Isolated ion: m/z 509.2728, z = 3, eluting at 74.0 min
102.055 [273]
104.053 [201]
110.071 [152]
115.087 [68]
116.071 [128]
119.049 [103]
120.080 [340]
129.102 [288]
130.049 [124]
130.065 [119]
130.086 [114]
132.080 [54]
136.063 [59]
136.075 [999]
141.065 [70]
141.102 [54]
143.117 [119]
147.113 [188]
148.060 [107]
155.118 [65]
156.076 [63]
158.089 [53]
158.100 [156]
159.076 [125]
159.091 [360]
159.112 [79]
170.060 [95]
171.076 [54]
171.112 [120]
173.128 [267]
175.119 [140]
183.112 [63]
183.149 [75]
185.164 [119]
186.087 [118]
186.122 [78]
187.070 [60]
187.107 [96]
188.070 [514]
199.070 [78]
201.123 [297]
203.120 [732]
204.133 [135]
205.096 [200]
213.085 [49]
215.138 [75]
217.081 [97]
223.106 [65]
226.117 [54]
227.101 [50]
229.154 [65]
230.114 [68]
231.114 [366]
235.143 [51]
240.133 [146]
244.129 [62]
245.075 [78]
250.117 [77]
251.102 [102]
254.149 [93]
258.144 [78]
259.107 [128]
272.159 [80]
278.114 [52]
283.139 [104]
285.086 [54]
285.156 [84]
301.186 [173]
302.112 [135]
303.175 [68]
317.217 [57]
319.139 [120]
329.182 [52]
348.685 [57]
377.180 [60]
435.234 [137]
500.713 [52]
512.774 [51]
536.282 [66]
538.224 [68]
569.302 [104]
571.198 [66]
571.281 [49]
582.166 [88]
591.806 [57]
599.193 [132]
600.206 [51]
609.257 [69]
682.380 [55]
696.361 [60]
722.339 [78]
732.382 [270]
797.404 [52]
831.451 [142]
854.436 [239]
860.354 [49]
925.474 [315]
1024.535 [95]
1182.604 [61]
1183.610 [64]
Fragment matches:
y1+ 147.113
y2+ 204.133
y3+ 317.217
y3++ 159.112
y5+ 569.302
y5++ 285.156
y6+ 682.380
y7+ 797.404
y8+ 854.436
y9+ 925.474
y10+ 1024.535
y10++ 512.774
y12+ 1182.604
y12++ 591.806
b2+ 231.114
y1-H2O+ 129.102
y1-NH3+ 130.086
y2-H2O+ 186.122
y2-NH3+ 187.107
a2+ 203.120
int GTV-H2O 240.133
int IGT-H2O 254.149
int GTV 258.144
int IGT 272.159
int GTVA 329.182
M immonium 104.053
H immonium 110.071
y12+ isotope 1183.610
ID: MVIGTVAGDLHDIGK - very high
PTMs: none; Formula: C66H112N18O21S; Precursor error: -0.3 ppm; Explained intensity: 32%; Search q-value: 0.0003; Protein match: Cobalamin-binding protein (GXM18_15445, A0ABX6J9H0); Position in protein: 90-104; Organism: Blautia producta; Order not fixed by the main ion series: M1-V2, G4-T5, H11-D12

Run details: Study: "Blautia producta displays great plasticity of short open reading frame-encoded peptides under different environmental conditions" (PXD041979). Sample origin: Blautia producta ATCC 27340 = DSM 2950. These conditions combined YCFA or BHI medium, different pH values and supplements (yeast extract, short-chain fatty acids or LPS). Full proteomes and low-molecular-weight fractions (after acidic or basic depletion of large proteins) were analysed by bottom-up proteomics, and two conditions were also analysed by top-down proteomics. Protease used: trypsin. Fragmented by HCD.